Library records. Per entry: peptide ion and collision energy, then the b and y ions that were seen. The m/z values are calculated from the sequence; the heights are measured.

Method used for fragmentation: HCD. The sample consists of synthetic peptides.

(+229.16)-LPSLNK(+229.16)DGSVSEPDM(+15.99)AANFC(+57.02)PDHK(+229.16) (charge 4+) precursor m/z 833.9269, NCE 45
257.171 20 y2++
314.684 6 y3++
343.254 76 b1
363.211 12 y4++
376.276 78 y1
440.307 3 b2
443.226 5 y5++
513.335 100 y2
527.339 14 b3
556.366 9 b6++
573.782 2 y7++
613.879 31 b7++
628.362 15 y3
640.423 7 b4
642.390 12 b8++
685.906 32 b9++
725.414 53 y4
735.440 20 b10++
754.466 5 b5
778.956 17 b11++
843.477 36 b12++
885.445 13 y5
949.517 20 b14++
1032.513 5 y6
1146.556 3 y7

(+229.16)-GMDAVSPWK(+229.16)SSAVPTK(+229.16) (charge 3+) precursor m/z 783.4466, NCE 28
287.192 5 b1
287.692 2 y3++
376.276 23 y1
418.232 6 b2
533.259 50 b3
574.376 100 y3
604.296 8 b4
638.405 7 y8++
673.445 13 y4
703.365 17 b5
715.897 34 b9++
759.413 24 b10++
779.971 43 y10++
790.397 19 b6
802.929 19 b11++
823.488 26 y11++
831.514 9 y6
838.448 41 b12++
873.022 5 y12++
887.982 80 b13++
908.540 43 y13++
918.546 14 y7
966.054 2 y14++
987.032 3 b15++

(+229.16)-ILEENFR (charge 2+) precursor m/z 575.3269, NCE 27
175.119 88 y1
322.187 16 y2
343.254 100 b1
436.230 73 y3
456.338 37 b2
565.273 56 y4
585.381 75 b3
694.315 18 y5
714.424 54 b4
807.400 50 y6
828.466 41 b5
975.535 26 b6

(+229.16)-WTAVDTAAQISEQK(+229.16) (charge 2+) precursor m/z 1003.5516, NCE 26
376.276 32 y1
416.250 48 b1
504.334 36 y2
517.297 27 b2
588.334 33 b3
633.377 11 y3
687.403 49 b4
720.409 48 y4
802.430 100 b5
833.493 26 y5
903.477 13 b6
961.552 21 y6
974.514 29 b7
1032.589 29 y7
1045.552 22 b8
1103.626 15 y8
1173.610 16 b9
1204.673 53 y9
1286.694 13 b10
1319.700 26 y10
1373.726 5 b11
1418.769 6 y11
1489.806 6 y12
1590.854 6 y13

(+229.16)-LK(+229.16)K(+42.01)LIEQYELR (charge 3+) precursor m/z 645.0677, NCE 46
175.119 99 y1
288.203 100 y2
343.254 34 b1
350.760 22 b2++
417.246 8 y3
435.812 75 b3++
492.355 91 b4++
548.897 39 b5++
580.309 9 y4
613.418 62 b6++
677.447 24 b7++
700.512 5 b2
708.367 29 y5
795.974 4 y10++
837.410 19 y6
870.618 8 b3
950.494 15 y7
983.702 5 b4
1063.578 16 y8
1233.684 8 y9

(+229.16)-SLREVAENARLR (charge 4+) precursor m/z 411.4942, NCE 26
175.119 29 y1
258.174 6 y4++
288.203 26 y2
293.697 33 b3++
315.196 66 y5++
317.202 14 b1
358.219 15 b4++
379.717 8 y6++
407.753 39 b5++
415.236 88 y7++
430.286 18 b2
443.271 69 b6++
452.591 55 b10+++
464.770 55 y8++
490.286 14 b11+++
507.793 100 b7++
529.291 69 y9++
564.814 38 b8++
600.333 18 b9++

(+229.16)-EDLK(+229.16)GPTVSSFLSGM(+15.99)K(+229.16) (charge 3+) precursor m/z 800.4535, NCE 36
359.213 22 b1
376.276 50 y1
472.794 22 b4++
474.240 67 b2
501.305 17 b5++
549.832 6 b6++
580.333 11 y3
587.324 11 b3
600.355 44 b7++
649.890 33 b8++
667.365 28 y4
693.406 33 b9++
736.922 44 b10++
780.449 100 y5
810.456 33 b11++
866.998 22 b12++
910.514 11 b13++
944.582 11 b4
1001.603 6 b5
1012.542 6 b15++
1014.549 11 y7
1101.581 6 y8
1298.772 6 b8

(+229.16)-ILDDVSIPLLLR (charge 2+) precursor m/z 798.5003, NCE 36
175.119 75 y1
288.203 11 y2
343.254 81 b1
401.287 7 y3
456.338 32 b2
514.371 2 y4
571.365 66 b3
611.424 42 y5
686.392 93 b4
724.508 11 y6
785.461 27 b5
811.540 29 y7
872.493 62 b6
910.608 100 y8
985.577 66 b7
1025.635 72 y9
1082.630 4 b8
1140.662 38 y10
1195.714 16 b9
1253.746 88 y11
1308.798 10 b10
1421.882 13 b11

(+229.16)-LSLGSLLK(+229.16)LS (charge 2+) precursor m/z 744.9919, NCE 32
343.254 39 b1
430.286 25 b2
543.370 25 b3
576.392 22 y3
600.392 11 b4
635.929 100 b8++
687.424 15 b5
689.476 16 y4
692.471 99 b9++
800.508 19 b6
802.560 10 y5
889.592 12 y6
913.592 22 b7
946.613 42 y7
1059.698 20 y8
1146.729 58 y9

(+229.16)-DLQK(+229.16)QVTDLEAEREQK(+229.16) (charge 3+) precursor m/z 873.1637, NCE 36
345.197 38 b1
376.276 29 y1
395.243 24 y4++
458.281 10 b2
495.283 38 y6++
504.334 14 y2
536.332 14 b5++
585.866 10 b6++
586.340 14 b3
616.346 100 y8++
633.377 14 y3
693.903 33 b8++
750.445 5 b9++
789.478 10 y4
814.967 10 b10++
943.598 5 b4
989.558 10 y6
1016.576 10 y13++
1057.578 5 b14++
1071.656 5 b5
1080.605 5 y14++
1137.147 5 y15++
1231.684 62 y8
1386.799 10 b8

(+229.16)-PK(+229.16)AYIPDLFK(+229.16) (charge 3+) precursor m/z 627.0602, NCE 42
342.744 11 b2++
376.276 34 y1
378.263 57 b3++
424.758 2 y5++
459.794 100 b4++
516.336 21 b5++
523.344 29 y2
622.376 17 b7++
636.428 31 y3
678.918 2 b8++
684.481 5 b2
751.455 13 y4
752.452 4 b9++
755.518 9 b3
848.508 43 y5
918.581 14 b4
961.592 3 y6
1031.665 4 b5
1124.655 1 y7
1195.692 1 y8
1243.745 1 b7

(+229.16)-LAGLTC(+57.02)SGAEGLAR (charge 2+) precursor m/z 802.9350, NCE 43
175.119 100 y1
246.156 13 y2
343.254 80 b1
359.240 4 y3
414.291 43 b2
416.262 66 y4
471.313 57 b3
511.240 1 y10++
545.304 3 y5
584.397 38 b4
616.341 3 y6
673.363 7 y7
685.445 16 b5
760.395 7 y8
845.475 4 b6
920.425 5 y9
932.507 3 b7
989.529 6 b8
1021.473 4 y10
1060.566 3 b9
1134.557 1 y11
1189.608 2 b10
1191.579 5 y12
1246.630 3 b11
1262.616 6 y13

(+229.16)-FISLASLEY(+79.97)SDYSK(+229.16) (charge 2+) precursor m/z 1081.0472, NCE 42
376.276 48 y1
377.239 100 b1
463.308 42 y2
490.323 52 b2
577.355 79 b3
626.371 52 y3
690.439 32 b4
741.398 6 y4
761.476 24 b5
828.430 8 y5
848.508 21 b6
1071.460 8 y6
1090.635 10 b8

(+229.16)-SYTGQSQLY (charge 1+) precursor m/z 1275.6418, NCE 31
317.202 19 b1
480.266 31 b2
581.313 36 b3
638.335 28 b4
766.393 70 b5
853.425 53 b6
981.484 100 b7
1094.568 63 b8